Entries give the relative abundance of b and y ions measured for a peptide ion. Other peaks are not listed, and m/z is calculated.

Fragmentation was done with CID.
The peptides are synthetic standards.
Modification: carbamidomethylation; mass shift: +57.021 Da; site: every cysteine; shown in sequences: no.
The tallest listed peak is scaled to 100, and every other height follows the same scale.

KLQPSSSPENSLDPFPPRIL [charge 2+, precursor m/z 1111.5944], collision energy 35
370.2449(1) [b3]
578.2856(2) [b11++]
595.3926(12) [y5]
728.3937(3) [b7]
839.5138(100) [y7]
926.9756(5) [y17++]
954.5407(6) [y8]
989.5051(2) [b18++]
991.0049(2) [y18++]
1046.0471(4) [b19++]
1047.5470(2) [y19++]
1067.6248(1) [y9]
1068.5320(2) [b10]
1154.6569(3) [y10]
1155.5641(1) [b11]
1268.6481(5) [b12]
1383.6750(59) [b13]
1494.7952(11) [y13]
1581.8271(3) [y14]
1627.7963(5) [b15]
1668.8591(2) [y15]
1852.9440(18) [y17]

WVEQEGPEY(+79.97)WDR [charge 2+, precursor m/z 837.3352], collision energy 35
286.1550(4) [b2]
290.1459(2) [y2]
415.1976(9) [b3]
473.1787(6) [y6++]
476.2252(18) [y3]
501.6895(3) [y7++]
543.2562(11) [b4]
566.2108(5) [y8++]
630.2401(8) [y9++]
672.2988(34) [b5]
694.7614(29) [y10++]
719.2549(14) [y4]
729.3203(19) [b6]
744.2956(13) [y11++]
826.3730(10) [b7]
848.2975(2) [y5]
945.3502(36) [y6]
955.4156(5) [b8]
1002.3717(100) [y7]
1131.4143(14) [y8]
1198.4452(7) [b9]
1259.4729(4) [y9]
1384.5245(1) [b10]
1388.5155(12) [y10]
1487.5839(2) [y11]
1499.5515(8) [b11]

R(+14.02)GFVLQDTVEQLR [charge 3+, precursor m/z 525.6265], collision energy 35
175.1190(6) [y1]
273.1557(3) [y4++]
288.2030(12) [y2]
294.1868(10) [b5++]
322.6899(5) [y5++]
358.2161(16) [b6++]
373.2138(7) [y6++]
416.2616(23) [y3]
430.7273(10) [y7++]
466.2534(56) [b8++]
474.2823(19) [b4]
494.7565(12) [y8++]
515.7877(73) [b9++]
545.3042(100) [y4]
551.2986(2) [y9++]
580.3090(18) [b10++]
587.3664(19) [b5]
644.3726(45) [y5]
700.8802(28) [b12++]
715.4250(8) [b6]
745.4203(7) [y6]
830.4519(4) [b7]
860.4472(18) [y7]
931.4996(5) [b8]
988.5058(2) [y8]
1030.5680(2) [b9]

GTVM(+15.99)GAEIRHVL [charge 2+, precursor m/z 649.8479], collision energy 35
368.2292(5) [y3]
405.1802(2) [b4]
447.7614(2) [y8++]
521.2791(30) [y9++]
524.3303(23) [y4]
534.7664(48) [b10++]
570.8134(46) [y10++]
584.3006(100) [b11++]
621.3372(3) [y11++]
637.4144(15) [y5]
766.4570(16) [y6]
775.3655(3) [b8]
837.4941(7) [y7]
894.5156(30) [y8]
931.4666(13) [b9]
1041.5510(8) [y9]
1068.5255(10) [b10]

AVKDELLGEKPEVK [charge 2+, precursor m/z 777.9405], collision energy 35
246.1812(16) [y2]
299.2078(2) [b3]
375.2238(3) [y3]
385.2263(1) [b7++]
413.7371(1) [b8++]
414.2347(20) [b4]
450.2635(2) [y8++]
472.2766(78) [y4]
542.3058(3) [b10++]
543.2773(12) [b5]
571.3268(7) [y10++]
600.3715(65) [y5]
628.8403(16) [y11++]
655.3535(7) [b12++]
656.3614(33) [b6]
692.8878(100) [y12++]
704.8878(26) [b13++]
729.4141(17) [y6]
742.4219(10) [y13++]
769.4454(60) [b7]
786.4356(73) [y7]
826.4669(12) [b8]
899.5197(78) [y8]
955.5095(63) [b9]
1012.6037(37) [y9]
1083.6045(54) [b10]
1141.6464(37) [y10]
1180.6572(2) [b11]
1256.6732(47) [y11]
1309.6998(46) [b12]
1384.7682(8) [y12]
1408.7682(18) [b13]

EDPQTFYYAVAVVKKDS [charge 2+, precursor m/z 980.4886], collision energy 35
349.1718(5) [y3]
477.2667(10) [y4]
576.3351(13) [y5]
675.4036(8) [y6]
718.3043(3) [b6]
746.4407(18) [y7]
806.4063(18) [b14++]
845.5091(8) [y8]
858.4538(100) [y15++]
881.3676(5) [b7]
916.5462(18) [y9]
927.9673(15) [b16++]
1044.4309(3) [b8]
1079.6095(15) [y10]
1115.4680(3) [b9]
1214.5364(5) [b10]
1242.6729(15) [y11]
1285.5735(5) [b11]
1384.6420(3) [b12]
1389.7413(8) [y12]
1490.7889(8) [y13]

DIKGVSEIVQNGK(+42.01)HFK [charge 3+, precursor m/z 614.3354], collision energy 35
229.1183(3) [b2]
294.1812(8) [y2]
329.6872(2) [y5++]
357.2133(5) [b3]
365.1925(3) [b7++]
386.7086(5) [y6++]
414.2347(5) [b4]
421.7346(3) [b8++]
431.2401(6) [y3]
450.7379(5) [y7++]
471.2687(3) [b9++]
500.2722(14) [y8++]
513.3031(6) [b5]
535.2980(5) [b10++]
556.8142(14) [y9++]
592.3195(16) [b11++]
600.3351(8) [b6]
601.3456(9) [y4]
621.3355(2) [y10++]
658.3671(12) [y5]
664.8515(16) [y11++]
705.8830(3) [b13++]
714.3857(11) [y12++]
729.3777(16) [b7]
742.8964(100) [y13++]
772.4100(28) [y6]
774.4125(12) [b14++]
806.9439(66) [y14++]
842.4618(19) [b8]
847.9467(8) [b15++]
863.4860(3) [y15++]
900.4686(14) [y7]
941.5302(5) [b9]
999.5370(6) [y8]
1069.5887(3) [b10]

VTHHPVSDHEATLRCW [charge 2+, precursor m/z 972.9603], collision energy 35
338.1823(4) [b3]
475.2412(19) [b4]
521.2289(4) [y3]
536.7533(1) [y8++]
634.3130(3) [y4]
671.3624(4) [b6]
735.3607(8) [y5]
758.3944(1) [b7]
790.9000(6) [b14++]
804.3728(26) [y13++]
806.3978(12) [y6]
870.9153(5) [b15++]
873.4213(53) [b8]
923.4261(5) [y15++]
935.4404(5) [y7]
1010.4802(3) [b9]
1072.4993(58) [y8]
1139.5228(7) [b10]
1187.5262(5) [y9]
1210.5599(2) [b11]
1274.5582(12) [y10]
1311.6077(1) [b12]
1373.6267(6) [y11]
1424.6917(3) [b13]
1470.6794(100) [y12]
1607.7383(9) [y13]

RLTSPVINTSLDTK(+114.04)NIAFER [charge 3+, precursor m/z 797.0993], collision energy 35
261.6372(1) [y4++]
270.1924(1) [b2]
278.1661(2) [b5++]
304.1616(17) [y2]
327.7003(1) [b6++]
371.2401(4) [b3]
384.2423(5) [b7++]
441.2638(10) [b8++]
451.2299(63) [y3]
458.2722(18) [b4]
491.7876(21) [b9++]
496.2696(13) [y7++]
522.2671(99) [y4]
535.3036(2) [b10++]
546.7935(31) [y8++]
555.3250(4) [b5]
591.8457(2) [b11++]
604.3069(23) [y9++]
635.3511(31) [y5]
649.3591(3) [b12++]
654.3933(79) [b6]
660.8489(22) [y10++]
699.8830(10) [b13++]
704.3650(15) [y11++]
749.3940(85) [y6]
754.8888(13) [y12++]
767.4774(100) [b7]
811.9103(19) [y13++]
820.9520(5) [b14++]
868.4523(5) [y14++]
877.9734(9) [b15++]
881.5203(47) [b8]
917.9865(5) [y15++]
934.5154(28) [b16++]
966.5129(5) [y16++]
970.0340(29) [b17++]
982.5680(26) [b9]
991.5320(30) [y7]
1010.0289(3) [y17++]
1043.5682(19) [b18++]
1060.5527(2) [y18++]
1069.6000(27) [b10]
1092.5796(25) [y8]
1108.0895(21) [b19++]
1117.0947(2) [y19++]
1182.6841(36) [b11]
1207.6066(61) [y9]
1297.7111(28) [b12]
1320.6907(16) [y10]
1398.7587(11) [b13]
1407.7227(9) [y11]
1508.7704(2) [y12]
1622.8132(3) [y13]

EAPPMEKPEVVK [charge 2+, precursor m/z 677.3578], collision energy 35
528.7916(2) [y9++]
571.3450(2) [y5]
577.3179(100) [y10++]
612.8365(8) [y11++]
655.2756(1) [b6]
699.4399(3) [y6]
828.4825(2) [y7]
1056.5758(5) [y9]
1153.6285(1) [y10]
1207.6028(1) [b11]

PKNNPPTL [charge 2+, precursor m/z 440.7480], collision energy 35
132.1019(3) [y1]
226.1550(10) [b2]
227.6241(1) [b4++]
233.1496(10) [y2]
324.6768(4) [b6++]
330.2024(26) [y3]
340.1979(8) [b3]
375.2007(56) [b7++]
392.2216(3) [y7++]
427.2551(100) [y4]
454.2408(36) [b4]
541.2980(4) [y5]
551.2936(19) [b5]
648.3464(8) [b6]
655.3409(5) [y6]
749.3940(10) [b7]
783.4359(9) [y7]

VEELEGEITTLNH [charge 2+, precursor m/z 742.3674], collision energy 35
229.1183(9) [b2]
270.1197(8) [y2]
358.1609(15) [b3]
383.2037(10) [y3]
471.2449(17) [b4]
484.2514(41) [y4]
507.2485(1) [y9++]
563.7906(2) [y10++]
585.2991(71) [y5]
600.2875(31) [b5]
628.3119(18) [y11++]
657.3090(12) [b6]
692.8332(8) [y12++]
698.3832(46) [y6]
786.3516(23) [b7]
827.4258(18) [y7]
884.4472(100) [y8]
899.4357(45) [b8]
1000.4833(27) [b9]
1013.4898(52) [y9]
1101.5310(6) [b10]
1126.5739(20) [y10]
1214.6151(6) [b11]
1255.6165(15) [y11]
1328.6580(2) [b12]